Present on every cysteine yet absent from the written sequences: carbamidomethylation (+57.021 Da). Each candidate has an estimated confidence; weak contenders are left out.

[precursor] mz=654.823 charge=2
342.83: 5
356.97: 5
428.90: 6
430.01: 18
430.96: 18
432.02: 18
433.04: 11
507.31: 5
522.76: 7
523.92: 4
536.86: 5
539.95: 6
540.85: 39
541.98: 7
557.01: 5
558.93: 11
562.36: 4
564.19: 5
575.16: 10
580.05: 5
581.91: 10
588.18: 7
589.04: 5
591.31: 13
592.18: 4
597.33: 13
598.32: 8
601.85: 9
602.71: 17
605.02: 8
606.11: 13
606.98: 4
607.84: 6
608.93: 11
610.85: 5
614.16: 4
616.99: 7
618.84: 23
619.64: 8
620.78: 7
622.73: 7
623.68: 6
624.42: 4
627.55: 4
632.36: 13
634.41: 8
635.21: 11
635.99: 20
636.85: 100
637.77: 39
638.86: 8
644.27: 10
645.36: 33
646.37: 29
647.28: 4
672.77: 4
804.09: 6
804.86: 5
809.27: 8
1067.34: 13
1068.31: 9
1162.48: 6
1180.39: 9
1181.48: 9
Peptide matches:
1) KLEEFSGANADK: almost certain, 98%
Formula: C56H89N15O21 | Intensity explained: 16% | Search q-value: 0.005 | Neutral mass: 1307.631 Da
Fragment annotation:
y4-NH3	430.01
y6	575.16
b11++ or y11-H2O++	581.91
y7-H2O	644.27
prec-H2O++	645.36
y8	809.27
y10	1067.34
y10 iso1	1068.31
y11	1180.39

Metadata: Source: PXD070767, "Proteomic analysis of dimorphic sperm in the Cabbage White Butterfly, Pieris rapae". The sample under study is from Pieris rapae rapae. Proteins were digested with trypsin. Data were collected with CID fragmentation on Orbitrap Fusion Lumos. Fragments were measured at unit resolution, so match them within 0.5 m/z.